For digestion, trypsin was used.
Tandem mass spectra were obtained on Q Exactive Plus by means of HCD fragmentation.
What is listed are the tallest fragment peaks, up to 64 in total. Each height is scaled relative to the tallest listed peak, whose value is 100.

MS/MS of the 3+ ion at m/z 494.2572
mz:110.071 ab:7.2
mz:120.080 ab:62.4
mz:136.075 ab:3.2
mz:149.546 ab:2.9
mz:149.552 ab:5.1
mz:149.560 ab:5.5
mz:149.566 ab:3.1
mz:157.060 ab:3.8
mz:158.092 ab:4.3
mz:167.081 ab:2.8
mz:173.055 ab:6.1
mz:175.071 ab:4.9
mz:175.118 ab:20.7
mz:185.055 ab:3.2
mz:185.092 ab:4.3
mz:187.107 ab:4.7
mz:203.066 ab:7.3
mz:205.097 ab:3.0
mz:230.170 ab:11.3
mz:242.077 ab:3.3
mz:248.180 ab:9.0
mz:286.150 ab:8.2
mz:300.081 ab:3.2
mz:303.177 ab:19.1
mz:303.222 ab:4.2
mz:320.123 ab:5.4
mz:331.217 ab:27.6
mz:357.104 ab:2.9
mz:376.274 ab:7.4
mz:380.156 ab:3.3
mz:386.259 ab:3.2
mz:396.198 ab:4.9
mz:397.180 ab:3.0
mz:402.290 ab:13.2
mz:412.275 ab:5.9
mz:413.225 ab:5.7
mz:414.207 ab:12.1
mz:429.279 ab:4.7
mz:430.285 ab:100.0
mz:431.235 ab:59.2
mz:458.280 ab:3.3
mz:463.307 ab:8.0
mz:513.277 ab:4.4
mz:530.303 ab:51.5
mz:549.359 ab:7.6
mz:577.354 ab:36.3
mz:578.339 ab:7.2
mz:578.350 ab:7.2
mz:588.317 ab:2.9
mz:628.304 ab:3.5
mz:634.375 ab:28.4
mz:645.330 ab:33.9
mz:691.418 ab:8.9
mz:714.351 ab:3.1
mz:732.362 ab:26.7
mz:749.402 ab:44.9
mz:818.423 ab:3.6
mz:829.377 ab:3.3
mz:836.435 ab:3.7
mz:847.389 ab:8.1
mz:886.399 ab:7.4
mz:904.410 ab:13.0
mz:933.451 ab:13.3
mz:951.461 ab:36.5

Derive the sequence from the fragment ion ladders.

For the precursor at m/z 494.2572 in charge state 3+, the neutral mass is 1479.750 Da.

Start at 19.018 (water plus a proton) and follow the y series from the C-terminus:
y1 175.118: +156.100 = R
y2 303.177: +128.059 = Q
y3 431.235: +128.058 = Q
y4 530.303: +99.068 = V
y5 645.330: +115.027 = D
y6 732.362: +87.032 = S
y7 847.389: +115.027 = D
y8 904.410: +57.021 = G
Last y ion to whole peptide (MH+): 576.35 = a gap that this step does not resolve

b series, reading in from the N-terminus, initial value a proton (1.007):
b1 331.217: +330.210 = T with the terminal +229.16
b2 430.285: +99.068 = V
b3 577.354: +147.069 = F
b4 634.375: +57.021 = G
b5 749.402: +115.027 = D
b6 836.435: +87.033 = S
b7 951.461: +115.026 = D

Sequence matched: [TMT6plex]-TVFGDSDVQQR (theoretical mass 1479.752 Da).

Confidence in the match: near certain, 99%
Labelled peaks: Imm-F at 120.080, y1-NH3 at 158.092, int(GD) at 173.055, int(DS-CO) at 175.071, y1 at 175.118, int(DS-H2O) at 185.055, int(DS) at 203.066, int(FG) at 205.097, intact tag at 230.170, y2-NH3 at 286.150, y2 at 303.177, a1 at 303.222, int(FGD) at 320.123, b1 at 331.217, a2 at 402.290, b2-H2O at 412.275, y3-H2O at 413.225, y3-NH3 at 414.207, b2 at 430.285, y3 at 431.235, y4-NH3 at 513.277, y4 at 530.303, a3 at 549.359, b3 at 577.354, y5-NH3 at 628.304, b4 at 634.375, y5 at 645.330, y6-H2O at 714.351, y6 at 732.362, b5 at 749.402, b6-H2O at 818.423, y7-H2O at 829.377, b6 at 836.435, y7 at 847.389, y8-H2O at 886.399, y8 at 904.410, b7-H2O at 933.451, b7 at 951.461